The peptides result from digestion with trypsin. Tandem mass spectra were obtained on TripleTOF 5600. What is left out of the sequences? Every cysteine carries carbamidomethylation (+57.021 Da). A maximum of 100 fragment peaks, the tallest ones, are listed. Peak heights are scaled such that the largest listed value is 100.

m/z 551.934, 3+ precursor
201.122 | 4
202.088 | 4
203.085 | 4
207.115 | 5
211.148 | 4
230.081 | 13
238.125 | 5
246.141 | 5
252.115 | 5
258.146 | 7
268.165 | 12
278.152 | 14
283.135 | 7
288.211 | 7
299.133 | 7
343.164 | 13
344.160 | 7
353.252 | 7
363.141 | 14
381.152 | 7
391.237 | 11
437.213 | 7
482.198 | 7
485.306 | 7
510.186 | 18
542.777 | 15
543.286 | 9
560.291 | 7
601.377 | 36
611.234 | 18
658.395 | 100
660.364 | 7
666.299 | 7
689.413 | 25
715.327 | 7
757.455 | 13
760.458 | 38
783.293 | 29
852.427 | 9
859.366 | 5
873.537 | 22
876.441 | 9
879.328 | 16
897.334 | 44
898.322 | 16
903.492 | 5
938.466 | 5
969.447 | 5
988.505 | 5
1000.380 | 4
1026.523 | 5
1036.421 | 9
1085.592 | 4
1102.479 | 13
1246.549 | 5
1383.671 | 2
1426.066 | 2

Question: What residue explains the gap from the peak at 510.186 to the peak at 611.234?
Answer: The two peaks differ by 101.048; this matches threonine (T), residue mass 101.048.

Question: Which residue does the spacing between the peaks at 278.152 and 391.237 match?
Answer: Observed 113.085, residue mass 113.084, matched to leucine or isoleucine (L/I).

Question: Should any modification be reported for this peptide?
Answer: No modifications to list.

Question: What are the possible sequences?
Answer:
* HNEETGDNVGPLIMK (prob. 99%)

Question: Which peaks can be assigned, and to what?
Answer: 268.165 [int GPL]; 278.152 [y2]; 363.141 [b3-H2O]; 381.152 [b3]; 391.237 [y3]; 482.198 [a4]; 510.186 [b4]; 601.377 [y5]; 611.234 [b5]; 658.395 [y6]; 757.455 [y7]; 783.293 [b7]; 879.328 [b8-H2O]; 897.334 [b8]; 1026.523 [y10-NH3]; 1246.549 [b12-NH3]

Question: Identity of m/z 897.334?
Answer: m/z 897.334 represents b8, namely the first 8 residues (HNEETGDN), charge 1+.

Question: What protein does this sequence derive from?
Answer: Iron-binding zinc finger CDGSH type domain-containing protein (A0A8C7QM78), residues 101 to 115; the same sequence is also encoded elsewhere (other genes: 3).